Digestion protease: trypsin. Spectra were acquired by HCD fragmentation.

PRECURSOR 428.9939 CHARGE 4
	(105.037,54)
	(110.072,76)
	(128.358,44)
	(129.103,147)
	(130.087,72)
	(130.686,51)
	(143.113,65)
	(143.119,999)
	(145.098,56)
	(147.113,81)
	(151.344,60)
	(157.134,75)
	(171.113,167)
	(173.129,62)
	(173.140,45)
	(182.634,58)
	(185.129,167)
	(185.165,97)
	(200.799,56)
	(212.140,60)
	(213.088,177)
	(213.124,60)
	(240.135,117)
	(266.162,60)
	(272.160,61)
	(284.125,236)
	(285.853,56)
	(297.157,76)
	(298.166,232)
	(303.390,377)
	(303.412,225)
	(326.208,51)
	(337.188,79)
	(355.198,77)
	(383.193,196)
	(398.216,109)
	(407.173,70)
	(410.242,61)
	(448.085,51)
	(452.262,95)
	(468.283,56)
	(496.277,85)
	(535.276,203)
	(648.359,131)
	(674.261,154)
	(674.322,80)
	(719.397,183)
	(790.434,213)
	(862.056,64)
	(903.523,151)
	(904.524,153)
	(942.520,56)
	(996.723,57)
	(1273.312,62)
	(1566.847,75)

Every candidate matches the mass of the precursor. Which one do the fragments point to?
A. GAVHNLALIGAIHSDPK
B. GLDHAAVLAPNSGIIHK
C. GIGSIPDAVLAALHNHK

Best fit: C

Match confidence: near certain, 99%
Explained peaks: 110.072 (immonium H); 129.103 (y_1-H2O); 130.087 (y_1-NH3); 143.119 (a_2); 147.113 (y_1); 157.134 (internal LA-CO); 171.113 (b_2); 185.129 (internal LA); 213.088 (internal PD); 266.162 (y_2-H2O); 284.125 (internal PDA); 297.157 (b_4-H2O); 355.198 (internal GSIP); 383.193 (internal PDAV); 398.216 (y_3); 410.242 (b_5-H2O); 452.262 (y_8^2+); 496.277 (internal PDAVL); 535.276 (y_4); 648.359 (y_5); 719.397 (y_6); 790.434 (y_7); 903.523 (y_8); 904.524 (y_8 isotope); 1566.847 (b_16)